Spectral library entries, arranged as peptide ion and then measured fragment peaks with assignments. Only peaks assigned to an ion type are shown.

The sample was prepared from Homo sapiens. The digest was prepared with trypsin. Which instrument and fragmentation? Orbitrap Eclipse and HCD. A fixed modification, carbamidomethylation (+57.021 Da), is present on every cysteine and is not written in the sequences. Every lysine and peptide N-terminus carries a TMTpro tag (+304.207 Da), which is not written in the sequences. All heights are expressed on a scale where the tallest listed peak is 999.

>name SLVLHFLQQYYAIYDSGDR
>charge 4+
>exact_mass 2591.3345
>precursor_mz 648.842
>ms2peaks
110.071 = 282 "H immonium"
120.081 = 116 "F immonium"
136.076 = 999 "Y immonium"
158.092 = 59 "y1-NH3"
175.119 = 246 "y1"
273.119 = 36 "y2-NH3"
285.135 = 39 "HF internal"
305.214 = 58 "cleaved tag"
330.141 = 35 "y3-NH3"
347.167 = 35 "y3"
392.246 = 45 "b1"
417.173 = 42 "y4-NH3"
427.775 = 469 "b5²⁺"
434.199 = 471 "y4"
487.317 = 88 "b2-H2O"
501.309 = 350 "b6²⁺"
505.331 = 124 "b2"
549.226 = 247 "y5"
557.851 = 200 "b7²⁺"
558.352 = 203 "b7²⁺ 13C"
604.399 = 234 "b3"
621.880 = 227 "b8²⁺"
622.382 = 329 "b8²⁺ 13C"
685.909 = 152 "b9²⁺"
712.289 = 340 "y6"
717.483 = 500 "b4"
767.439 = 35 "b10²⁺"
825.373 = 141 "y7"
854.541 = 113 "b5"
896.410 = 179 "y8"
1001.610 = 44 "b6"
1002.611 = 45 "b6 13C"
1059.472 = 51 "y9"
1060.475 = 59 "y9 13C"
Estimated confidence: firm

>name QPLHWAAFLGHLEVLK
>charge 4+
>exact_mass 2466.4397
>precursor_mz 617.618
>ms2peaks
110.071 = 999 "H immonium"
120.081 = 55 "F immonium"
159.091 = 144 "W immonium"
167.092 = 71 "GH-CO internal"
195.087 = 62 "GH internal"
243.134 = 45 "LE internal"
251.150 = 38 "LH internal"
296.150 = 40 "HW-CO internal"
305.214 = 63 "cleaved tag"
308.171 = 57 "LGH internal"
324.145 = 33 "HW internal"
329.160 = 45 "WAA internal"
390.738 = 379 "b4²⁺"
405.278 = 59 "a1"
433.273 = 660 "b1"
437.214 = 35 "GHLE internal"
451.320 = 423 "y1"
483.777 = 148 "b5²⁺"
519.296 = 329 "b6²⁺"
521.622 = 46 "b11³⁺"
530.324 = 71 "b2"
554.814 = 414 "b7²⁺"
564.404 = 347 "y2"
615.414 = 125 "a3"
628.348 = 137 "b8²⁺"
643.409 = 469 "b3"
663.472 = 185 "y3"
713.402 = 122 "b10²⁺"
713.903 = 181 "b10²⁺ 13C"
752.473 = 41 "a4"
774.503 = 34 "y4-H2O"
780.467 = 117 "b4"
792.514 = 196 "y4"
905.599 = 83 "y5"
1099.679 = 33 "y7"
Estimated confidence: firm

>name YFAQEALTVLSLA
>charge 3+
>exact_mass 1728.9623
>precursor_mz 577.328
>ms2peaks
120.080 = 237 "F immonium"
136.075 = 68 "Y immonium"
173.128 = 290 "TV-CO internal"
183.112 = 57 "TV-H2O internal"
197.128 = 112 "LT-H2O internal"
200.102 = 79 "AQ internal"
201.086 = 37 "EA internal"
201.123 = 168 "TV internal"
203.138 = 95 "y2"
215.138 = 59 "LT internal"
258.108 = 112 "QE internal"
268.165 = 142 "ALT-H2O internal"
286.175 = 41 "ALT internal"
305.215 = 42 "cleaved tag"
329.147 = 96 "AQE internal"
440.282 = 124 "a1"
468.278 = 588 "b1"
587.352 = 107 "a2"
615.346 = 999 "b2"
658.389 = 80 "a3"
686.383 = 827 "b3"
814.442 = 475 "b4"
926.459 = 62 "b5-NH3"
943.484 = 358 "b5"
997.494 = 37 "b6-NH3"
1014.521 = 273 "b6"
1127.604 = 38 "b7"
1210.642 = 89 "b8-H2O"
Estimated confidence: firm

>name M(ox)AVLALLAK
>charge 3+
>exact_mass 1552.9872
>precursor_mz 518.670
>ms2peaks
185.128 = 63 "LA internal"
305.214 = 140 "cleaved tag"
451.320 = 720 "y1"
452.250 = 316 "b1"
459.291 = 82 "b2-CH4SO"
522.357 = 919 "y2"
523.287 = 811 "b2"
558.357 = 203 "b3-CH4SO"
594.361 = 95 "a3"
622.356 = 999 "b3"
635.441 = 341 "y3"
671.442 = 138 "b4-CH4SO"
707.443 = 62 "a4"
735.439 = 657 "b4"
742.478 = 275 "b5-CH4SO"
748.529 = 71 "y4"
806.477 = 910 "b5"
919.562 = 135 "b6"
Estimated confidence: firm

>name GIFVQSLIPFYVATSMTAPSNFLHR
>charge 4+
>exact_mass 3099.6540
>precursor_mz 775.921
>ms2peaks
110.071 = 33 "H immonium"
120.081 = 159 "F immonium"
136.076 = 69 "Y immonium"
175.119 = 134 "y1"
198.087 = 142 "QS-H2O internal"
216.098 = 38 "QS internal"
217.133 = 298 "PF-CO internal"
228.134 = 61 "VQ internal"
235.144 = 61 "YV-CO internal"
245.128 = 394 "PF internal"
263.139 = 40 "YV internal"
283.144 = 39 "FY-CO internal"
295.151 = 32 "y2-NH3"
311.139 = 41 "FY internal"
312.177 = 43 "y2"
362.236 = 104 "b1"
408.192 = 365 "PFY internal"
425.262 = 62 "y3"
446.204 = 29 "PSNF internal"
447.325 = 69 "a2"
475.320 = 375 "b2"
507.260 = 95 "PFYV internal"
572.330 = 34 "y4"
578.297 = 52 "PFYVA internal"
594.394 = 85 "a3"
622.389 = 999 "b3"
693.462 = 59 "a4"
696.346 = 31 "PSNFLH internal"
721.457 = 528 "b4"
773.405 = 65 "y6"
849.515 = 107 "b5"
853.433 = 57 "y7-NH3"
870.458 = 417 "y7"
918.537 = 289 "b6-H2O"
936.548 = 112 "b6"
941.494 = 156 "y8"
1031.620 = 43 "b7-H2O"
1042.542 = 182 "y9"
1049.630 = 47 "b7"
1173.582 = 107 "y10"
1260.614 = 152 "y11"
1361.661 = 158 "y12"
1415.682 = 28 "y13-NH3"
1432.697 = 181 "y13"
1531.765 = 69 "y14"
Estimated confidence: firm

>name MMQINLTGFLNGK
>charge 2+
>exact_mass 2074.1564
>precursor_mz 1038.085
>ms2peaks
120.081 = 321 "F immonium"
260.106 = 95 "MQ internal"
305.214 = 443 "cleaved tag"
408.260 = 385 "a1"
436.255 = 873 "b1"
451.320 = 337 "y1"
508.342 = 360 "y2"
567.295 = 624 "b2"
622.383 = 373 "y3"
667.360 = 290 "a3"
695.354 = 999 "b3"
735.468 = 205 "y4"
780.443 = 164 "a4"
808.436 = 374 "b4"
882.538 = 90 "y5"
894.488 = 116 "a5"
922.481 = 580 "b5"
922.534 = 73 "y6-NH3"
939.558 = 272 "y6"
1007.569 = 85 "a6"
1035.564 = 204 "b6"
1040.609 = 92 "y7"
1267.733 = 92 "y9"
1340.702 = 118 "b9"
Estimated confidence: firm